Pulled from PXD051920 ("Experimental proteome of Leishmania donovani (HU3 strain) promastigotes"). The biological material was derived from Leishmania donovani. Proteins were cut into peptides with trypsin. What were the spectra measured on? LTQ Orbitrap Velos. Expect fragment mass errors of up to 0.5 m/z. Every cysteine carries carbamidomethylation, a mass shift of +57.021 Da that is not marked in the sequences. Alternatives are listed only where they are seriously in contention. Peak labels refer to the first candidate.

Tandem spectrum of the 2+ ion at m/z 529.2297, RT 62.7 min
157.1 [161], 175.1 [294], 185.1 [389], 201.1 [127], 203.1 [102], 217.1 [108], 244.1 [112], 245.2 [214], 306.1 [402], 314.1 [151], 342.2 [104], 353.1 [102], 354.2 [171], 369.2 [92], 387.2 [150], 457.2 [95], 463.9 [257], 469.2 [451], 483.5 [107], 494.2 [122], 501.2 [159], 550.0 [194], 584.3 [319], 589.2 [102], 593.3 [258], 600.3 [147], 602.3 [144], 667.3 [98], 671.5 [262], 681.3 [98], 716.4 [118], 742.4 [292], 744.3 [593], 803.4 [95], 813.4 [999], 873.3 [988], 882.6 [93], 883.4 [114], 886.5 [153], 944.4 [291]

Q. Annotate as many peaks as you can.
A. 175.1 y1, 306.1 y2, 469.2 y3, 584.3 y4, 744.3 y5, 873.3 y6, 944.4 y7, 185.1 b2, 314.1 b3, 589.2 b5, 883.4 b7, 157.1 a2 or y1-H2O

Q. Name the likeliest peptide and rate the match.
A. LAECDYMR
ID confidence: almost certain, 99%